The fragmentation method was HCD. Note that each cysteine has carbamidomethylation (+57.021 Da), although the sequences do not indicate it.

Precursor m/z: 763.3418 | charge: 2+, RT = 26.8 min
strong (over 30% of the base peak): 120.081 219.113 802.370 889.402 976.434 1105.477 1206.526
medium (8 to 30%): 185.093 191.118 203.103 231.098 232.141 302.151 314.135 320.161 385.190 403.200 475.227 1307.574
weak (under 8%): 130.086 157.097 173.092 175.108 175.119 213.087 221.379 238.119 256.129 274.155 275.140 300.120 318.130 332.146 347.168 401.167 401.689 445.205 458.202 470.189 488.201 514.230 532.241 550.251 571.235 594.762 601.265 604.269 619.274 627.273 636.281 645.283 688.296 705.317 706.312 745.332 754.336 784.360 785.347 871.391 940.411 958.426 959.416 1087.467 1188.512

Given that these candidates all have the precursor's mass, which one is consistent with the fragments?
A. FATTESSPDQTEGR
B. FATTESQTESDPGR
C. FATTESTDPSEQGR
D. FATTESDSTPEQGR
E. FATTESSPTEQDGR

FATTESSPTEQDGR (E). Tally of matched b and y ions: 14 for A, 11 for B, 11 for C, 11 for D and 17 for E.

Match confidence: 0.99
Peak labels: y1 at 175.119; y2 at 232.141; y3 at 347.168; y4 at 475.227; y5 at 604.269; y6 at 705.317; y7 at 802.370; y7 2+ at 401.689; y8 at 889.402; y8 2+ at 445.205; y9 at 976.434; y10 at 1105.477; y11 at 1206.526; y12 at 1307.574; b2 at 219.113; b3 at 320.161; b5 at 550.251; y4-NH3 at 458.202; y6-NH3 at 688.296; y7-H2O at 784.360; y7-NH3 at 785.347; y8-H2O at 871.391; y9-H2O at 958.426; y9-NH3 at 959.416; y10-H2O at 1087.467; y11-H2O at 1188.512; y11-H2O 2+ at 594.762; y12-H2O 2+ at 645.283; b3-H2O at 302.151; b4-H2O at 403.200; b5-H2O at 532.241; b6-H2O at 619.274; b7-H2O at 706.312; a2 at 191.118; p-H2O 2+ at 754.336; int SP-CO at 157.097; int AT at 173.092; int TT-CO at 175.108; int SP at 185.093; int TT at 203.103; int TE-H2O at 213.087; int TE at 231.098; int TES-H2O at 300.120; int TTE-H2O at 314.135; int TES at 318.130; int TTE at 332.146; int ESSP at 401.167; int PTEQD at 571.235; imm F at 120.081